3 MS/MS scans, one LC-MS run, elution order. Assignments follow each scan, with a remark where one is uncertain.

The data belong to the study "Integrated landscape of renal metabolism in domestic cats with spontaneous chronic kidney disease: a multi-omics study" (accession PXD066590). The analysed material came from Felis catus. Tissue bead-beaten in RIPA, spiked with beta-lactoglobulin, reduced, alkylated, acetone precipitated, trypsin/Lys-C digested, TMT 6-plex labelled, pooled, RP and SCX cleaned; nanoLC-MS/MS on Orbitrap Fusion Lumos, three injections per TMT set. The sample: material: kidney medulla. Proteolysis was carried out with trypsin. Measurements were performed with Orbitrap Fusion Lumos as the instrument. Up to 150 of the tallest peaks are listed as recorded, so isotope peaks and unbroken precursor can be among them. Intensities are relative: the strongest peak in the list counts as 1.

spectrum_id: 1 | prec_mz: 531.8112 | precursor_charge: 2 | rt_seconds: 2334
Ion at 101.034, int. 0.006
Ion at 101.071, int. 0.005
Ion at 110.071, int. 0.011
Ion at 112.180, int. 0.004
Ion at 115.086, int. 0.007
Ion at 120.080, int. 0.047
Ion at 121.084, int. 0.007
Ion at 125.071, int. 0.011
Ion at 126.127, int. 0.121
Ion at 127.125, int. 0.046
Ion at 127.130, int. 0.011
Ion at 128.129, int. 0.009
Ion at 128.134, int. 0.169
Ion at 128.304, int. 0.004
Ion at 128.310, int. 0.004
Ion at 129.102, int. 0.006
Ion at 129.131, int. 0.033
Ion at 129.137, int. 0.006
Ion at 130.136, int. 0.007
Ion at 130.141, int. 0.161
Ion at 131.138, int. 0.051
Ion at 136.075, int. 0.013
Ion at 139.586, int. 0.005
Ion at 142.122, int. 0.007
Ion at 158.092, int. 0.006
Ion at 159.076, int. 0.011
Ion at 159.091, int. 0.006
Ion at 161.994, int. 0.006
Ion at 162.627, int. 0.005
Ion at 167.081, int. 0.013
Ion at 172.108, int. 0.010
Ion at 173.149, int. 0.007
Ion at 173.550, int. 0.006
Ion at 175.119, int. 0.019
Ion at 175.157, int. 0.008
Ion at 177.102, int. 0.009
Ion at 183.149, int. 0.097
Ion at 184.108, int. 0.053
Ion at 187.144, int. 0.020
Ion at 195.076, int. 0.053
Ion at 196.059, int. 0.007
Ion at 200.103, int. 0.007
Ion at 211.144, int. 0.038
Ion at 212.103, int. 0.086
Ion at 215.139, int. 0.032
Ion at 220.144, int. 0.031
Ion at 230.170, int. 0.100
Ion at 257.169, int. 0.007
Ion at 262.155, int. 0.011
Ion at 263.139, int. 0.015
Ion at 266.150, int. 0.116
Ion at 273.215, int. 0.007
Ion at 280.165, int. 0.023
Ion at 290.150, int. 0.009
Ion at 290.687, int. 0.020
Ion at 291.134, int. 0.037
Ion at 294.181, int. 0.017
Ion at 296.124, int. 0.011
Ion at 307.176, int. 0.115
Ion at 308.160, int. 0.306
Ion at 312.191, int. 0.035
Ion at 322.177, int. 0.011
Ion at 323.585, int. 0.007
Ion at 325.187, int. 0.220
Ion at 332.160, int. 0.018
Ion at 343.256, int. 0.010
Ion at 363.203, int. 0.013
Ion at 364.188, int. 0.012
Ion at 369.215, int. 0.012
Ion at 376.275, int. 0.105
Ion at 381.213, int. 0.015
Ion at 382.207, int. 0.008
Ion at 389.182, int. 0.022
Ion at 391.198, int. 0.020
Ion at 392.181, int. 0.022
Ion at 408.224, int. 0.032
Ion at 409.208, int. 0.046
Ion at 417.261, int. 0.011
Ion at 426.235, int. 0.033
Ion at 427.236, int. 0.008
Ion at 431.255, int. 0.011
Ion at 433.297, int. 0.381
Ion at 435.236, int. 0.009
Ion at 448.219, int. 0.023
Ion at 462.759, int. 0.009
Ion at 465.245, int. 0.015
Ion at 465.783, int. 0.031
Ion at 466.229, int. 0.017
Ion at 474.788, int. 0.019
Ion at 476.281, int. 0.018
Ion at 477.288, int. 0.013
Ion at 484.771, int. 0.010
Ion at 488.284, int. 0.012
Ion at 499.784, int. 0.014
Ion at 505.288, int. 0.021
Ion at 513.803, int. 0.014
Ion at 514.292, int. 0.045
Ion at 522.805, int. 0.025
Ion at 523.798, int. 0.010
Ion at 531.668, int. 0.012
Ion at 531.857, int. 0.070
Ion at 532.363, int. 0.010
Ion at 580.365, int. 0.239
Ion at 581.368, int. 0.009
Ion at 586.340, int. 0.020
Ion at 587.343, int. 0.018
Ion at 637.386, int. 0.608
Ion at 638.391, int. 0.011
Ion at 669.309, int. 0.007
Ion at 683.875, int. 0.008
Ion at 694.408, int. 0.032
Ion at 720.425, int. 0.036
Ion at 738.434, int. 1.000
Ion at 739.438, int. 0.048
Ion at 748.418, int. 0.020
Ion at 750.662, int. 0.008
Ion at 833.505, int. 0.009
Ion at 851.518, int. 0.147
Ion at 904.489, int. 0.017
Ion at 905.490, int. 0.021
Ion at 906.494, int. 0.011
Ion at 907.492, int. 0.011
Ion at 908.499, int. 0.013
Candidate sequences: {"NPITGFGK(tmt)": "high, 99%"}
Chemical formula: C46[13C]4H80N11[15N]O13 | Bonds covered: 7 of 7
Peak identities: 376.275 = y(1); 433.297 = y(2); 580.365 = y(3); 637.386 = y(4); 738.434 = y(5); 851.518 = y(6); 474.788 = y(7)++; 212.103 = b(2); 325.187 = b(3); 426.235 = b(4); 720.425 = y(5)-H2O; 833.505 = y(6)-H2O; 417.261 = y(6)-H2O++; 465.783 = y(7)-H2O++; 195.076 = b(2)-NH3; 307.176 = b(3)-H2O; 308.160 = b(3)-NH3; 408.224 = b(4)-H2O; 409.208 = b(4)-NH3; 465.245 = b(5)-H2O; 466.229 = b(5)-NH3; 184.108 = a(2); 522.805 = precursor-H2O++; 159.076 = internal TG; 183.149 = internal PI-CO; 187.144 = internal IT-CO; 211.144 = internal PI; 215.139 = internal IT; 294.181 = internal PIT-H2O; 312.191 = internal PIT; 369.215 = internal PITG; 120.080 = imm F; 230.170 = whole tag; 126.127 = tag reporter; 127.125 = tag reporter; 127.130 = tag reporter; 128.129 = tag reporter; 128.134 = tag reporter; 129.131 = tag reporter; 129.137 = tag reporter; 130.136 = tag reporter; 130.141 = tag reporter; 131.138 = tag reporter; 121.084 = imm F 13C; 427.236 = b(4) 13C; 581.368 = y(3) 13C; 638.391 = y(4) 13C; 739.438 = y(5) 13C

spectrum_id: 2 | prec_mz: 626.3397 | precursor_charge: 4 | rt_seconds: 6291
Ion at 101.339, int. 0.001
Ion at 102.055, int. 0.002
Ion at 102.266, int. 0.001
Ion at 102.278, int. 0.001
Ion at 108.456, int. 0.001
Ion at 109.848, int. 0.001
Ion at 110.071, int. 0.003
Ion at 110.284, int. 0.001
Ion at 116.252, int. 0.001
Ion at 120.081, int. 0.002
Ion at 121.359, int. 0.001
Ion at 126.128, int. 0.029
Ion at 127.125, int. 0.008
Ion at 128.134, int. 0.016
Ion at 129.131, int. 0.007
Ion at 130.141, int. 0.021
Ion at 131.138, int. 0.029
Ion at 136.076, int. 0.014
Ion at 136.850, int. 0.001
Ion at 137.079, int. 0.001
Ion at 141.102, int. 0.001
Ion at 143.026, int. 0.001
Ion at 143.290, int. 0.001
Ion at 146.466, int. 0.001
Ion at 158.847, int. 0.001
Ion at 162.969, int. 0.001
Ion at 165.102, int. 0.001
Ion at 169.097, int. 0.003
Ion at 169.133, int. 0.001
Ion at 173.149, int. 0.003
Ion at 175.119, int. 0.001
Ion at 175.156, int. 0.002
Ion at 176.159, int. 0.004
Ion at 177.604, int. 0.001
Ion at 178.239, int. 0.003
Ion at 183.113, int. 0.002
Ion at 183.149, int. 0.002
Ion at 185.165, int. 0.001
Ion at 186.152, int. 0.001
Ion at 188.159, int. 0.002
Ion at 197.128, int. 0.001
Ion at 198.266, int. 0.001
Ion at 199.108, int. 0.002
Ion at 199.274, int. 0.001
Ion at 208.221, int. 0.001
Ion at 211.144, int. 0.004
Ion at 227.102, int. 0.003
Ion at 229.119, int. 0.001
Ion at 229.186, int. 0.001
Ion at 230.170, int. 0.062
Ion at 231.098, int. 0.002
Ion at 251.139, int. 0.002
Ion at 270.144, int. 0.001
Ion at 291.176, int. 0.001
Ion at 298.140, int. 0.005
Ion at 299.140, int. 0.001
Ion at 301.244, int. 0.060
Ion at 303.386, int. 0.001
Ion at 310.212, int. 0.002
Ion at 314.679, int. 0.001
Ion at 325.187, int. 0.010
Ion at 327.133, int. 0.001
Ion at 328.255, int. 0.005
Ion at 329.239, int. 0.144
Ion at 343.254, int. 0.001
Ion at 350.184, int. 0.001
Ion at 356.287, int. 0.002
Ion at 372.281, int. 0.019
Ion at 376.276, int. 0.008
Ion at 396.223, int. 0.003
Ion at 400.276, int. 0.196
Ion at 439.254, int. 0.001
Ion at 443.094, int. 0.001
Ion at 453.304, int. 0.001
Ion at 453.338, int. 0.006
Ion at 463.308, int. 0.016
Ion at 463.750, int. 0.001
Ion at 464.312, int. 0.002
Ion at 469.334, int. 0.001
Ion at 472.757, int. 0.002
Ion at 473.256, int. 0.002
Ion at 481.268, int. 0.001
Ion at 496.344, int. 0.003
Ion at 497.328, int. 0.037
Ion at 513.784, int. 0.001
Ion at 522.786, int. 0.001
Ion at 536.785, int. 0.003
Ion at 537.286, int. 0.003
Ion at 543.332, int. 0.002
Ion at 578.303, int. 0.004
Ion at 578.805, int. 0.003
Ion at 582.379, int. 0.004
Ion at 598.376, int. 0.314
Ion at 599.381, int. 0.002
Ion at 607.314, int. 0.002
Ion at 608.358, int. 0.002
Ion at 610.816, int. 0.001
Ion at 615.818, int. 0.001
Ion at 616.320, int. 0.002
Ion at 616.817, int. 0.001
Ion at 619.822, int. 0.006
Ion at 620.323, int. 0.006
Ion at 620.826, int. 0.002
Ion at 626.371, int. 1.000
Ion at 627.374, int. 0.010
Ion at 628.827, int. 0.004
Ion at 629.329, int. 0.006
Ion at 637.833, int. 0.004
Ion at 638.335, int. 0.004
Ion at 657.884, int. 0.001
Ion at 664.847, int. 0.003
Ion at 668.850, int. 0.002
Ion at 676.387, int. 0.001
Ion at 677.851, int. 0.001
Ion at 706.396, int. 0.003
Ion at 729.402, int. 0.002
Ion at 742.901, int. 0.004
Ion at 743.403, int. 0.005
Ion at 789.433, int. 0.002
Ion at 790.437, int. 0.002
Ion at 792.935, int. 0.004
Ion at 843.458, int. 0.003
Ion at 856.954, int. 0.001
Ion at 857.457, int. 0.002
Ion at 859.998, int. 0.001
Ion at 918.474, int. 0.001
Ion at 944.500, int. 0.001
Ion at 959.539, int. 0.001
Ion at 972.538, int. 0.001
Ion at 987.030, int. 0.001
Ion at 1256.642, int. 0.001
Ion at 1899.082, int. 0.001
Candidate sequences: {"(tmt)-LEAYHTQTTPLVEYYSK(tmt) as its M+1 isotope": "medium, 80%"}
Peak identities: 376.276 = y(1); 463.308 = y(2); 789.433 = y(4); 918.474 = y(5); 343.254 = b(1); 543.332 = b(3); 706.396 = b(4); 843.458 = b(5); 944.500 = b(6); 472.757 = b(6)++; 536.785 = b(7)++; 637.833 = b(9)++; 742.901 = b(11)++; 856.954 = b(13)++; 608.358 = y(3)-H2O; 463.750 = b(6)-H2O++; 578.303 = b(8)-H2O++; 1256.642 = b(9)-H2O; 628.827 = b(9)-H2O++; 629.329 = b(9)-NH3++; 677.851 = b(10)-NH3++; 102.055 = imm E; 110.071 = imm H; 136.076 = imm Y; 230.170 = whole tag; 126.128 = tag reporter; 127.125 = tag reporter; 128.134 = tag reporter; 129.131 = tag reporter; 130.141 = tag reporter; 131.138 = tag reporter; 137.079 = imm Y 13C; 464.312 = y(2) 13C; 473.256 = b(6)++ 13C; 537.286 = b(7)++ 13C; 578.805 = b(8)-H2O++ 13C; 638.335 = b(9)++ 13C; 743.403 = b(11)++ 13C; 790.437 = y(4) 13C; 857.457 = b(13)++ 13C

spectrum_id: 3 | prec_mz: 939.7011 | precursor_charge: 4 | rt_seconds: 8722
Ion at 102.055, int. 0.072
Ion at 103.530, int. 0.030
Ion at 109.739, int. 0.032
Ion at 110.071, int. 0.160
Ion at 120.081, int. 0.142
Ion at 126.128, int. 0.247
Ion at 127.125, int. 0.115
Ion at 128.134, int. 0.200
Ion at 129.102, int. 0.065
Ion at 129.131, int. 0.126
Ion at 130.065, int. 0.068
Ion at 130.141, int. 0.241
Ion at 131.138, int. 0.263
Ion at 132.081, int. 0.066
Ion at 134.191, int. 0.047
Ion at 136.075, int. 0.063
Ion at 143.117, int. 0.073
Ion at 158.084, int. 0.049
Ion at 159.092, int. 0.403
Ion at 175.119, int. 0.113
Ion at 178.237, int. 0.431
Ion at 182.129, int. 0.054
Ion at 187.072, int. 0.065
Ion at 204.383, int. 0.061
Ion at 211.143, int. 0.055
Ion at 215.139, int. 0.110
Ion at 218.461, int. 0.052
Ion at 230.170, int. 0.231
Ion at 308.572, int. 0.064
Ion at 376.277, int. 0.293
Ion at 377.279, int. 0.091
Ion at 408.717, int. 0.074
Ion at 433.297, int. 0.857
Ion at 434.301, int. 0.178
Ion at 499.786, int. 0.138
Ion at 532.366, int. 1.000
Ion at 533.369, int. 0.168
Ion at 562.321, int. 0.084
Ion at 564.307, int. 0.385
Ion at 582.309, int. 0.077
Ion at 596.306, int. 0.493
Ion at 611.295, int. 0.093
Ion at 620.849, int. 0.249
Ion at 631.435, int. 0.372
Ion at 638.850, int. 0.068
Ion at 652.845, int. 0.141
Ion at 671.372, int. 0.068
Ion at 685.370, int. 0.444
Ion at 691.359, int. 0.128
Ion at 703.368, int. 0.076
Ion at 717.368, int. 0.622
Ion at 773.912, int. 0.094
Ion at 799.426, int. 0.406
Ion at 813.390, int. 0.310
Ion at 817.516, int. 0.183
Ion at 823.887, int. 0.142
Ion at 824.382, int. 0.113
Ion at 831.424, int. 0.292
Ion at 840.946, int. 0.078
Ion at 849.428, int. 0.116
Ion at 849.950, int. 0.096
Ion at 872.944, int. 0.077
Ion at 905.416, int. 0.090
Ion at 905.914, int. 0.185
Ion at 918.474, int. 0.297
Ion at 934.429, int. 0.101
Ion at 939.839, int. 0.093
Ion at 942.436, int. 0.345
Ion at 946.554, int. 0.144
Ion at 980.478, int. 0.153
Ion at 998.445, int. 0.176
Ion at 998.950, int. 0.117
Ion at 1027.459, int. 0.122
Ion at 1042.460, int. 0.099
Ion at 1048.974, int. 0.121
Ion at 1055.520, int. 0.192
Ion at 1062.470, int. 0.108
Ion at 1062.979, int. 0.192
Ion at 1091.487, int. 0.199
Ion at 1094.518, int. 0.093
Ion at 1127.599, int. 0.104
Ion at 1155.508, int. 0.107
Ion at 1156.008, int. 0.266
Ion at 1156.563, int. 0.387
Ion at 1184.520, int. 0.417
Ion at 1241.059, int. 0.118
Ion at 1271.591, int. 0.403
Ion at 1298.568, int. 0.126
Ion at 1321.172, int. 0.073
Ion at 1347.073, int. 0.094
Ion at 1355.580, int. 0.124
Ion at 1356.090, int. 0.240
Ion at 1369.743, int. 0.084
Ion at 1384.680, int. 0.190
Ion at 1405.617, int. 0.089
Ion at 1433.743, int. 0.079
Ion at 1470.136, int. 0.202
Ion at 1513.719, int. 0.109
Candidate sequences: unidentified